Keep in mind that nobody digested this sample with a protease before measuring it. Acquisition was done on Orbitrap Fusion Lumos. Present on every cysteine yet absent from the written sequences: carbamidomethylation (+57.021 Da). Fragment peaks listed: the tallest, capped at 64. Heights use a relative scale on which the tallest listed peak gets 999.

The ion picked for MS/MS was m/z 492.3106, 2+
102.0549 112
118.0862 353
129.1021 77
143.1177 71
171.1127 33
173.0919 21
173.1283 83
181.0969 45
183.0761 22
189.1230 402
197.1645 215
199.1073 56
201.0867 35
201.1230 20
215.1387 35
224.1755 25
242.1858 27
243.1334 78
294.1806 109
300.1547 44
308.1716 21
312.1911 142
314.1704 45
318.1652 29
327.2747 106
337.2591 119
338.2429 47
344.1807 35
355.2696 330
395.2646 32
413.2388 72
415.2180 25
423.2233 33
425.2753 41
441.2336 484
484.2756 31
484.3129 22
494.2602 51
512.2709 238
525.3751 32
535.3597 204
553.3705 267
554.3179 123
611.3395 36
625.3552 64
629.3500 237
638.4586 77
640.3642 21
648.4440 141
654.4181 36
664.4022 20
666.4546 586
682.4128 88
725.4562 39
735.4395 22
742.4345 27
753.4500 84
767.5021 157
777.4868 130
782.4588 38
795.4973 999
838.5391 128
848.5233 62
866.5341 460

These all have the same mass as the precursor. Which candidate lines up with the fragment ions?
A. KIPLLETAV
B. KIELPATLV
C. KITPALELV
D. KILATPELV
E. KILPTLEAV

Chosen: E (KILPTLEAV). Matched b and y ions stand at 6 for A, 6 for B, 5 for C, 7 for D and 11 for E.

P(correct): 99%
Fragment annotation: b7+ at 795.4973 | b6+ at 666.4546 | internal-PTLE at 441.2336 | b8+ at 866.5341 | y2+ at 189.1230 | y1+ at 118.0862 | b3+ at 355.2696 | b5+ at 553.3705 | internal-PTLEA at 512.2709 | y6+ at 629.3500 | b5-H2O+ at 535.3597 | a7+ at 767.5021 | internal-LPT at 312.1911 | b6-H2O+ at 648.4440 | b7-H2O+ at 777.4868 | a8+ at 838.5391 | b3-H2O+ at 337.2591 | immonium E at 102.0549 | internal-LPT-H2O at 294.1806 | a3+ at 327.2747 | internal-LE at 243.1334 | a6+ at 638.4586 | y4-H2O+ at 413.2388 | b8-H2O+ at 848.5233 | internal-PT at 199.1073 | b3-NH3+ at 338.2429 | internal-PT-H2O at 181.0969 | internal-LEA at 314.1704 | y3-H2O+ at 300.1547 | internal-ILPT at 425.2753 | y6-H2O+ at 611.3395 | internal-EA at 201.0867 | internal-TLE at 344.1807 | internal-TL at 215.1387 | y2-H2O+ at 171.1127 | a5+ at 525.3751 | y3+ at 318.1652 | b2+ at 242.1858 | y7+ at 742.4345 | b2-H2O+ at 224.1755 | internal-TLEA at 415.2180 | internal-EA-H2O at 183.0761 | internal-EA-CO at 173.0919